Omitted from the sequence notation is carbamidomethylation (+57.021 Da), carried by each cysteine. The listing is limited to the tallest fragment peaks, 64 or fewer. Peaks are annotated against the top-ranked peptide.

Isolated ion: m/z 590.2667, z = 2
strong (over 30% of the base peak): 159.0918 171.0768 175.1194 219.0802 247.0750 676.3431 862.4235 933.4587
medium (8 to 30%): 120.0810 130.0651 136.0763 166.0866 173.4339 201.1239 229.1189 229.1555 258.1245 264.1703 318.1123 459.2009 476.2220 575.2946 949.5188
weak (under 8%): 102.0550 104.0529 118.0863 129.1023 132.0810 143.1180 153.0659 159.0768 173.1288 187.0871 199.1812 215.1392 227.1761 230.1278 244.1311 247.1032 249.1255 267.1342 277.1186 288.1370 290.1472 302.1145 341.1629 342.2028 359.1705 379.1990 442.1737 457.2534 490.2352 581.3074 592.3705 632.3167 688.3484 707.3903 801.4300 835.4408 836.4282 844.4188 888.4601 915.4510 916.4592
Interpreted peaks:
a2 219.0802
y5 676.3431
y6 862.4235
b2 247.0750
imm. W 159.0918
y7 933.4587
y1 175.1194
y4 575.2946
y3 476.2220
b3 318.1123
int. TV 201.1239
y3-NH3 459.2009
int. AW 258.1245
int. TV-CO 173.1288
y6-H2O 844.4188
int. AWT 359.1705
imm. M 104.0529
y2 290.1472
int. AW-CO 230.1278
int. AWT-H2O 341.1629
y7-H2O iso1 916.4592
y7-H2O 915.4510
int. WD 302.1145
int. WT 288.1370
Proposed peptide: DMAWTVWDR
Probability correct: 99%
Calculated monoisotopic mass: 1178.5179 Da | Bond coverage: 7 of 8

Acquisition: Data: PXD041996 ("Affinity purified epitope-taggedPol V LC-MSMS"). The specimen is from Arabidopsis thaliana. Protease: trypsin. The spectra come from Q Exactive, and fragmentation was by HCD.